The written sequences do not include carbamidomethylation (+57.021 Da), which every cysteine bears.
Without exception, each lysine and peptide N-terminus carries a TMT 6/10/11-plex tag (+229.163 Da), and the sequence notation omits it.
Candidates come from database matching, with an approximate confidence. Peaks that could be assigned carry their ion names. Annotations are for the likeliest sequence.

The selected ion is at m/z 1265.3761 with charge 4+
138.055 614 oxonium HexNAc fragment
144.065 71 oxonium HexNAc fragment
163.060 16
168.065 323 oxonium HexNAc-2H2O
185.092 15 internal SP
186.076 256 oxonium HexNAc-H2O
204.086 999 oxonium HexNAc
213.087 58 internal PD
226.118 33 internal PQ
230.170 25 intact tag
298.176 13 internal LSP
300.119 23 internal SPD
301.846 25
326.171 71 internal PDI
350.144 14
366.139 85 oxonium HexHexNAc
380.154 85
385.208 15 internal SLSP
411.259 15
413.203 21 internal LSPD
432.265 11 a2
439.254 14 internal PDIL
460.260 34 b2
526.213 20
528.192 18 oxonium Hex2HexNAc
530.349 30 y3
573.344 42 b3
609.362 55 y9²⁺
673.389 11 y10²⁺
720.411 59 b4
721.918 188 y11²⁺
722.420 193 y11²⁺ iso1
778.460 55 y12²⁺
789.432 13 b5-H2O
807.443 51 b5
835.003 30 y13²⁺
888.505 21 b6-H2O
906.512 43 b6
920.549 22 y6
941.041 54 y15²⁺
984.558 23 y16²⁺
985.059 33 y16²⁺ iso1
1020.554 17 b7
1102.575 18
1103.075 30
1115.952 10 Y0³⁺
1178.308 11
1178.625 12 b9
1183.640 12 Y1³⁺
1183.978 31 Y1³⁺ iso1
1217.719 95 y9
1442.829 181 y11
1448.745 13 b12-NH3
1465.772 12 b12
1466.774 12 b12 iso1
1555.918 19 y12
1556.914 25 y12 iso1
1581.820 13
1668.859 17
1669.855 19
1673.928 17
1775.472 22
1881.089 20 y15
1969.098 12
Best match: TELFSVNGTSLSPDILPQPTVAYRPGK plus an N-glycan near 1712 Da; its composition is open, taking the precursor as the M+1 isotope peak (0.90)
Neutral mass: 5057.475 Da

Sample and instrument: organism=Haliotis discus hannai. Recorded for this sample: run type: fraction series; material: cerebral ganglion; time of day: 00:00 (group D) and 12:00 (group L) mixed in TMT set. Proteins were proteolysed with trypsin. MS/MS on LTQ FT, fragmentation by HCD.